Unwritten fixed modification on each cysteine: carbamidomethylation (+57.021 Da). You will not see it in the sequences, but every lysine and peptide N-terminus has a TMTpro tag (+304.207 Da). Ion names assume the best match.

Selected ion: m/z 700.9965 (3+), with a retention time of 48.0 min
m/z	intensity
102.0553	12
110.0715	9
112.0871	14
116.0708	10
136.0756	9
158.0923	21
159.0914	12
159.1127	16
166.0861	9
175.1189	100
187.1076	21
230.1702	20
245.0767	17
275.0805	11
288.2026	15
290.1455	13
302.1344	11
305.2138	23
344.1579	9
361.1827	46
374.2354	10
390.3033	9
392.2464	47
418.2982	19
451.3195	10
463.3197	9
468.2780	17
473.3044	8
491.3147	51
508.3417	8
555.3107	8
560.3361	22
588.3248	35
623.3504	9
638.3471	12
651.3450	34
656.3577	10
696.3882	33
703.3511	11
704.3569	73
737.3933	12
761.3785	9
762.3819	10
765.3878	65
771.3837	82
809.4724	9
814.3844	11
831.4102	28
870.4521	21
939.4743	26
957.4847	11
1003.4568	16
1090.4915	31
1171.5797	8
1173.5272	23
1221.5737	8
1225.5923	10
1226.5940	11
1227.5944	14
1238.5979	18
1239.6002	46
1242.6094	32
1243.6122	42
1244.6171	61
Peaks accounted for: 112.0871 -> Imm-R-17; 158.0923 -> y1-17; 159.0914 -> Imm-W; 175.1189 -> y1; 288.2026 -> y2; 305.2138 -> whole tag; 392.2464 -> b1; 463.3197 -> a2; 473.3044 -> b2-18; 491.3147 -> b2; 588.3248 -> y4; 623.3504 -> a3; 651.3450 -> b3; 703.3511 -> y5; 737.3933 -> a4; 765.3878 -> b4; 814.3844 -> y6-17; 831.4102 -> y6; 1003.4568 -> y8; 1090.4915 -> y9; 1173.5272 -> y10-64
Rank 1: SVCNVM[+15.9949]SGDQDNWLR (very strong)
Modifications: oxidation on M6
Share of listed intensity explained: 40%
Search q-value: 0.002
Protein: Ephrin type-A receptor 2 (EPHA2, P29317)
Species: Homo sapiens
Observed mass: 2099.968 Da
Peptide ends: one end was not made by the enzyme
Residues whose order the peaks leave open: V5-M6, G8-D9, N12-W13

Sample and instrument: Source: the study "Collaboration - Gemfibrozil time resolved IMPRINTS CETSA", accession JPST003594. Sampled organism(s): Homo sapiens. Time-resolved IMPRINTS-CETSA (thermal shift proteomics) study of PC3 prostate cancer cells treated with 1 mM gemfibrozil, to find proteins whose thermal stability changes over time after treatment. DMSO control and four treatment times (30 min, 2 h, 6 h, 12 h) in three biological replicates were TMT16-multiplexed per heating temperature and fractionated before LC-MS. Sample details: strain: PC3; fraction: 5. The digest was prepared with trypsin. Fragmentation by HCD; spectra measured on Q Exactive.